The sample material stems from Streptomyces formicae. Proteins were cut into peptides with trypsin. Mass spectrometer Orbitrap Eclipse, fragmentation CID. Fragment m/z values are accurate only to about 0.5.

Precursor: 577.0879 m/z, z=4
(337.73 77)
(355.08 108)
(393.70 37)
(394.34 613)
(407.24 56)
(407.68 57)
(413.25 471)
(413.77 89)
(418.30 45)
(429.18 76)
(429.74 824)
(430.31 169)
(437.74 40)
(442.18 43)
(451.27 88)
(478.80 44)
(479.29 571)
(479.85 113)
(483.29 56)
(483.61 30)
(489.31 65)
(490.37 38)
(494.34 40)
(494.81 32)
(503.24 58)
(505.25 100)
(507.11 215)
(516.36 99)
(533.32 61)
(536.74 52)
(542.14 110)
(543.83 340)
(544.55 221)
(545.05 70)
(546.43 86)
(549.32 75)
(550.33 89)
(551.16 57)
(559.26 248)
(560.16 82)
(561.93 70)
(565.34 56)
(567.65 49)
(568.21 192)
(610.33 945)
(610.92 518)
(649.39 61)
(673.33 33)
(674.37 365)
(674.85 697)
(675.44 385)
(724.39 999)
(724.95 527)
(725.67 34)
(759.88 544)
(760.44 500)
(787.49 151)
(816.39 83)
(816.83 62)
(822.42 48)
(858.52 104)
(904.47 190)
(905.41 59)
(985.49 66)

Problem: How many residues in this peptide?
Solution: Residue count: 19.

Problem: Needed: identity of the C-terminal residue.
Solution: The residue is arginine (R).

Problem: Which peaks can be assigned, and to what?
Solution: 724.39 = y_6, 533.32 = y_9^2+ +EVI, 561.93 = y_10^2+ +G, 610.33 = y_11^2+ +P, 674.85 = y_12^2+ +E, 759.88 = y_14^2+ +AV, 507.11 = y_14^3+, 816.39 = y_15^2+ +I, 418.30 = b_1 +[TMTpro]-I, 489.31 = b_2 +A, 546.43 = b_3 +G, 674.37 = b_4 +Q, 787.49 = b_5 +I, 858.52 = b_6 +A

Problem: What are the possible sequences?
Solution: [TMTpro]-IAGQIAVEPGEVIPRPQAR
Chance of being right: 0.98

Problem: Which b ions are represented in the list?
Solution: b1, b2, b3, b4, b5 and b6.

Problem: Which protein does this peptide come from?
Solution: 3-oxoacyl-[acyl-carrier-protein] synthase 2 (KY5_2468, A0A291Q7I7), residues 52 to 70.